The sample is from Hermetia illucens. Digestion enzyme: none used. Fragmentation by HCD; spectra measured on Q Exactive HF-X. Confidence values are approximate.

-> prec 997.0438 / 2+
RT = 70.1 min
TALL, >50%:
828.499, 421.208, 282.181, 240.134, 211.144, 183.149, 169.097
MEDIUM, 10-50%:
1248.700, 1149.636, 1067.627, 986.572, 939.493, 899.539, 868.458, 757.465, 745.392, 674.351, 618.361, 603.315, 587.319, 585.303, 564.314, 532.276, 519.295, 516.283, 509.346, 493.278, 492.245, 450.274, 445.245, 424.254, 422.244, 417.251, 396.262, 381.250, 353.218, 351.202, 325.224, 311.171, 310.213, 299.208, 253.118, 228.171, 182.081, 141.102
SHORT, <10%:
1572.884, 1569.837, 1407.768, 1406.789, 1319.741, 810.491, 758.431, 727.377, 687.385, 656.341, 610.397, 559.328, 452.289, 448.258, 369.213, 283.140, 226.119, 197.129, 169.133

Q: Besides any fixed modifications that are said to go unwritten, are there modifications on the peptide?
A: No modification to report.

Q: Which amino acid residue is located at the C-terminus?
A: Y (tyrosine).

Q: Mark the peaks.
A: 282.181: internal APL, 240.134: b3, 421.208: y4, 353.218: b4, 424.254: b5, 1248.700: y12, 445.245: internal PLAY, 381.250: internal APIV, 310.213: internal PIV, 674.351: b7, 509.346: internal PIVAK, 587.319: b6, 396.262: a5, 618.361: b13-H2O++, 325.224: a4, 603.315: internal PLAYSA, 868.458: y8, 532.276: internal PLAYS, 745.392: b8, 253.118: y2, 939.493: y9, 299.208: internal VAK, 311.171: internal APAA, 492.245: y5, 182.081: y1, 448.258: internal AKTF, 727.377: b8-H2O, 656.341: b7-H2O, 1319.741: y13, 1572.884: b16, 1569.837: y15, 610.397: internal PIVAKT, 559.328: a6, 369.213: internal SAPI

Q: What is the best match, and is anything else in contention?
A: AAPLAYSAPIVAKTFAPAAY, near certain, 98%

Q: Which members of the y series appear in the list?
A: y1, y2, y4, y5, y8, y9, y12, y13 and y15.

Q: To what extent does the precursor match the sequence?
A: Theoretical m/z 997.0433; mass error +0.5 ppm.

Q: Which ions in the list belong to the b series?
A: b3, b4, b5, b6, b7, b8 and b16.